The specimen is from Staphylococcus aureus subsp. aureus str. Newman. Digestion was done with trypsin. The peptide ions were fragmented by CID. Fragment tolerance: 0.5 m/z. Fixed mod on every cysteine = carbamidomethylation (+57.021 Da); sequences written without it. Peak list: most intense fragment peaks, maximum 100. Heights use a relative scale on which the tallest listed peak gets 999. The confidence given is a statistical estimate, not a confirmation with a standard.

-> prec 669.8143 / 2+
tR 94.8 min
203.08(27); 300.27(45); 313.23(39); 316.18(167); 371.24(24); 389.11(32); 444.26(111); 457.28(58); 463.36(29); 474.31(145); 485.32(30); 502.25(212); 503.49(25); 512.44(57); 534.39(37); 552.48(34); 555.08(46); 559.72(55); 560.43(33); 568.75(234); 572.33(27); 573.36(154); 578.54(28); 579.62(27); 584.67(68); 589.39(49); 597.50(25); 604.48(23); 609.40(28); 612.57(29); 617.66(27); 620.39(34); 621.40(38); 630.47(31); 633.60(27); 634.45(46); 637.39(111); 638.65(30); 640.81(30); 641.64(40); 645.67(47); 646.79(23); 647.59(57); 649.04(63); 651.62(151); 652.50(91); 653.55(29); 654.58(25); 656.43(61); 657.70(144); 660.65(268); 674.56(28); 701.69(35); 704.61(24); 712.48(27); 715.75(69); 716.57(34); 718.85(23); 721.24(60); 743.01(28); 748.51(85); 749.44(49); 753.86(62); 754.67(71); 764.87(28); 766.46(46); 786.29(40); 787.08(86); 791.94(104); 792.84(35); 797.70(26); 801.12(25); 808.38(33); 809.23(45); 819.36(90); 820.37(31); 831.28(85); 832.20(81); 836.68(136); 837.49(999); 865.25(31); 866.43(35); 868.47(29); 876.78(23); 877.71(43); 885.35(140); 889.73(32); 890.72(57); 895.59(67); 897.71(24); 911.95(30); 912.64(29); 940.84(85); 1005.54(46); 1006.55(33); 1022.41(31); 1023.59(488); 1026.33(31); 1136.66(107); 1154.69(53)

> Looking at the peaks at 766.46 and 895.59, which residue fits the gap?
Delta = 129.13; match: glutamate (E) (residue mass 129.04).

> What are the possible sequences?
{"MALWYTEMQR[+10.0083]": 0.99}

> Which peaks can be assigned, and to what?
ion	m/z
y2	313.23
y3	444.26
y4	573.36
y6	837.49
y7	1023.59
y8	1136.66
y8^2	568.75
b2	203.08
b3	316.18
b4	502.25
b6	766.46
b7	895.59
b9	1154.69
y5-18	656.43
y6-18	819.36
y7-18	1005.54
b6-18	748.51
a4	474.31
a5	637.39
precursor-18^2	660.65
b6-18 isotope	749.44

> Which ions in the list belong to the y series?
y2, y3, y4, y6, y7 and y8.

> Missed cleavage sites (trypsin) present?
No missed cleavages.

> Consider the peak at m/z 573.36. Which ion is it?
The m/z 573.36 peak is y4, meaning the last 4 residues (EMQR), charge 1+.

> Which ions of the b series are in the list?
b2, b3, b4, b6, b7 and b9.